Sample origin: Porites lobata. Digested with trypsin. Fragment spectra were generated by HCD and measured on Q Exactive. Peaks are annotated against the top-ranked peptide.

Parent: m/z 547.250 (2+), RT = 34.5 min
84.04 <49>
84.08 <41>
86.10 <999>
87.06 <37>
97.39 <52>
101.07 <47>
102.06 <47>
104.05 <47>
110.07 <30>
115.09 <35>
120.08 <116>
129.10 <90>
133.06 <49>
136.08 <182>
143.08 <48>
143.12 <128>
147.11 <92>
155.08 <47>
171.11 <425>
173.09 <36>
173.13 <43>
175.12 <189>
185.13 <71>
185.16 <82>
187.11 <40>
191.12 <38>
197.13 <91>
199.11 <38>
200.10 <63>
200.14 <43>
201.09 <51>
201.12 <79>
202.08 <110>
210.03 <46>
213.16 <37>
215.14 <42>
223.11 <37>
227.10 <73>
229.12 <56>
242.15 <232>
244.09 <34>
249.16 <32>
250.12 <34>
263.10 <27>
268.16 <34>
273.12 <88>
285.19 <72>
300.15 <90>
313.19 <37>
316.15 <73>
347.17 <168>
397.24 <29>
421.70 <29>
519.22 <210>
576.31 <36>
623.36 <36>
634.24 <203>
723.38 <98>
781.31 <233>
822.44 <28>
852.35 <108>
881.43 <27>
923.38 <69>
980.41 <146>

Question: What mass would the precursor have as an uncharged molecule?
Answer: 1092.485 Da, found by subtracting 1.00728 from the m/z and multiplying the difference by 2.

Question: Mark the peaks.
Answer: 175.12 is y1 +R; 347.17 is y3 +GD; 519.22 is y5 +GD; 634.24 is y6 +D; 781.31 is y7 +F; 852.35 is y8 +A; 923.38 is y9 +A; 980.41 is y10 +G; 171.11 is b2 +IG; 242.15 is b3 +A; 313.19 is b4 +A; 273.12 is y2-NH3; 143.12 is a2; 285.19 is a4; 115.09 is int AA-CO; 143.08 is int AA; 200.10 is int GAA; 263.10 is int FD; 86.10 is imm(L/I); 120.08 is imm(F)

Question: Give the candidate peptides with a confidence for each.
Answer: IGAAFDGDGDR
ID confidence: firm, 99%
Lower-ranked matches: none in contention

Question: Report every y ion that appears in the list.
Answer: y1, y3, y5, y6, y7, y8, y9 and y10.

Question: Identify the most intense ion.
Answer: The annotation at m/z 86.10 is imm(L/I), which stands for the immonium ion of leucine or isoleucine.

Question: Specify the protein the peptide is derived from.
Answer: phosphoglucomutase (alpha-D-glucose-1,6-bisphosphate-dependent) (PLOB_00037735, A0ABN8P624), residues 284 to 294.